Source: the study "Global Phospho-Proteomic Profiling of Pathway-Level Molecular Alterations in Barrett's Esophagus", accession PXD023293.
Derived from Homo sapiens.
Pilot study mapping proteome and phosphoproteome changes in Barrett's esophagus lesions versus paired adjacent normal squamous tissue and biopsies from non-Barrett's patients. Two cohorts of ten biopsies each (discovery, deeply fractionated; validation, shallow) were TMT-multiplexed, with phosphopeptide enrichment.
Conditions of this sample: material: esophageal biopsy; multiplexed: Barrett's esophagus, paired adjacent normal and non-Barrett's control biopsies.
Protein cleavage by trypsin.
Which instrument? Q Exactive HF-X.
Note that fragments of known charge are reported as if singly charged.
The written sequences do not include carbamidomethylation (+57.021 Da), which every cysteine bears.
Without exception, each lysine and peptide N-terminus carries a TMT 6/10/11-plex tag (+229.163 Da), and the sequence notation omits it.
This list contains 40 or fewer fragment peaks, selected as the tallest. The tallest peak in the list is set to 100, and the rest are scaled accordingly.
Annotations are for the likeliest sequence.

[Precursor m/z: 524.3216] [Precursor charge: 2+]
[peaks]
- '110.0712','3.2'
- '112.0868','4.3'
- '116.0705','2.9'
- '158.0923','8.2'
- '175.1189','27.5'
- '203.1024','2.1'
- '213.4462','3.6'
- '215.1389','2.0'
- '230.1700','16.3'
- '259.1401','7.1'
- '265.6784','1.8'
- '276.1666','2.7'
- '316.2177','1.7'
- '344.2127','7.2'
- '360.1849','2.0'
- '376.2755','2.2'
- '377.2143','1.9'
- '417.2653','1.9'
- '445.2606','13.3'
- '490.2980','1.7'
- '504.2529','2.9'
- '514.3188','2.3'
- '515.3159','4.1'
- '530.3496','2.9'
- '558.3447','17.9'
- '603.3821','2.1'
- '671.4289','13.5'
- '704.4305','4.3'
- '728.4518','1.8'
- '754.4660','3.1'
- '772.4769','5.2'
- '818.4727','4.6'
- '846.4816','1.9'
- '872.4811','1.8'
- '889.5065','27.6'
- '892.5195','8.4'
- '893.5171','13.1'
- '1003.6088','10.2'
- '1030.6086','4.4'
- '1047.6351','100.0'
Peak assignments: 175.1189 is y(1); 276.1666 is y(2); 377.2143 is y(3); 490.2980 is y(4); 603.3821 is y(5); 704.4305 is y(6); 344.2127 is b(1); 445.2606 is b(2); 558.3447 is b(3); 671.4289 is b(4); 772.4769 is b(5); 158.0923 is y(1)-17; 259.1401 is y(2)-17; 360.1849 is y(3)-17; 754.4660 is b(5)-18; 316.2177 is a(1); 417.2653 is a(2); 530.3496 is a(3); 515.3159 is precursor-18^2+; 1047.6351 is precursor; 112.0868 is immonium R-17; 230.1700 is cleaved tag
Assignment: NTILTTR
Posterior probability: 0.99
PTMs: only the fixed ones | Elemental formula: C42[13C]4H83N12[15N]O14 | Protein match: Annexin A1 (ANXA1, P04083) | Position in protein: 222-228 | Taxon: Homo sapiens | Precursor neutral mass: 1046.629 Da | Peptide ends: one end was not made by the enzyme | Residues the ladder does not order: none